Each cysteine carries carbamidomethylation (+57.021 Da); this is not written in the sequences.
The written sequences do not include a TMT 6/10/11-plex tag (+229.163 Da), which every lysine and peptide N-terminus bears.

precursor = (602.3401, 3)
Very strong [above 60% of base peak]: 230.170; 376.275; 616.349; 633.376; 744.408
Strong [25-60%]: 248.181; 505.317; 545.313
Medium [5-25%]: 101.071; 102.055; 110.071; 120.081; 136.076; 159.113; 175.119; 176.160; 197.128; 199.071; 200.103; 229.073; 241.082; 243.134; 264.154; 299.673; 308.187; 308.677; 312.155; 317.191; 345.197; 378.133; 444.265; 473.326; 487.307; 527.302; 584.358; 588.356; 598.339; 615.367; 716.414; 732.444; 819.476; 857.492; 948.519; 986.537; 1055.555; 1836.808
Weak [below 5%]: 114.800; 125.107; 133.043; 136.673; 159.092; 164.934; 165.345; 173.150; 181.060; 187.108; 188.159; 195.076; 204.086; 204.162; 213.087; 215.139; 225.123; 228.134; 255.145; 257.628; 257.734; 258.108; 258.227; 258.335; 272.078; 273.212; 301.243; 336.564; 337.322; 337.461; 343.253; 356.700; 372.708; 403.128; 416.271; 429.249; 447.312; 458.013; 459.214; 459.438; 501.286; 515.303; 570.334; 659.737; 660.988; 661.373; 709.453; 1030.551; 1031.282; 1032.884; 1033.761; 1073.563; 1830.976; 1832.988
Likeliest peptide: DVTAQLESVQEK - 99%
Error: +0.0 ppm | Explained intensity: 69% | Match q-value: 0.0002 | Order not fixed by the main ion series: none
Fragment matches: y1 (376.275) | b5 (744.408) | cleaved tag (230.170) | b4 (616.349) | y3 (633.376) | y2 (505.317) | b3 (545.313) | immonium Q (101.071) | y3-H2O(2+) (308.187) | y5 (819.476) | b3-H2O (527.302) | SV-CO internal (159.113) | b2 (444.265) | a5 (716.414) | immonium E (102.055) | b6 (857.492) | b1 (345.197) | b8-H2O (1055.555) | y2-H2O (487.307) | y4 (732.444) | AQ internal (200.103) | LE internal (243.134) | y3-H2O (615.367) | y3(2+) (317.191) | b4-H2O (598.339) | b7 (986.537) | y6 (948.519) | a4 (588.356) | y3-NH3(2+) (308.677) | LE-CO internal (215.139) | SV internal (187.108) | a2 (416.271) | b8 (1073.563) | VQ internal (228.134) | QE internal (258.108) | LE-H2O internal (225.123)

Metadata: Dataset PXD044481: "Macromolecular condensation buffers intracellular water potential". Sample species: Mus musculus. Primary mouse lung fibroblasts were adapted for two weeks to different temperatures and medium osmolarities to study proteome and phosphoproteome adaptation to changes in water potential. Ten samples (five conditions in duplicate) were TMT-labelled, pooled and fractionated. The sample: material: primary lung fibroblasts; tmt channels: control, hypoosmotic, hyperosmotic, low temperature, high temperature (duplicates) mixed in one run. The enzyme used for digestion was trypsin. The measurements used Q Exactive as the mass spectrometer and HCD for fragmentation.